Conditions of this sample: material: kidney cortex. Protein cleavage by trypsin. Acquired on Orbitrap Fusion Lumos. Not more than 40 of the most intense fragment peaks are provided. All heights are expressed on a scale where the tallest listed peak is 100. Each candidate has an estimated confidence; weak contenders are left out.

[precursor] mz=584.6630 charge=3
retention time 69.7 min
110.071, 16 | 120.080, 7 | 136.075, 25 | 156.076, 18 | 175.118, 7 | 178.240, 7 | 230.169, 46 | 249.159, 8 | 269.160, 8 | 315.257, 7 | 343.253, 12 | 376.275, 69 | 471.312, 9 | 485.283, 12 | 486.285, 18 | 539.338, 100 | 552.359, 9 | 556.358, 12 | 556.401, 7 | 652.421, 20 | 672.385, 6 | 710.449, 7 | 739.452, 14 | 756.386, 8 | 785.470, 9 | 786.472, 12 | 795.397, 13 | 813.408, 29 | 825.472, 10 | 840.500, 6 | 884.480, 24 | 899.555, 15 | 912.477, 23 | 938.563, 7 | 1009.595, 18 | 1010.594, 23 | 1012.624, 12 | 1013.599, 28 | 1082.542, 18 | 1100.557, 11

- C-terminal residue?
  Residue: lysine (K).

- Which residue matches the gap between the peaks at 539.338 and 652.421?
  The residue matching the gap of 113.083 is leucine or isoleucine (L/I), residue mass 113.084.

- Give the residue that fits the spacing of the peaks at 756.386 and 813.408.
  The gap is 57.022, which matches glycine (G), residue mass 57.021.

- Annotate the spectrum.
  y2 at 539.338; y1 at 376.275; intact tag at 230.169; b7 at 813.408; Y immonium at 136.075; a8 at 884.480; b8 at 912.477; y3 at 652.421; b10-18 at 1082.542; y4 at 739.452; b7-18 at 795.397; b10 at 1100.557; b6 at 756.386; y5 at 840.500

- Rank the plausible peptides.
  ELIRDEGVTSLYK[TMT6plex]
Confidence: almost certain
Competing matches: none found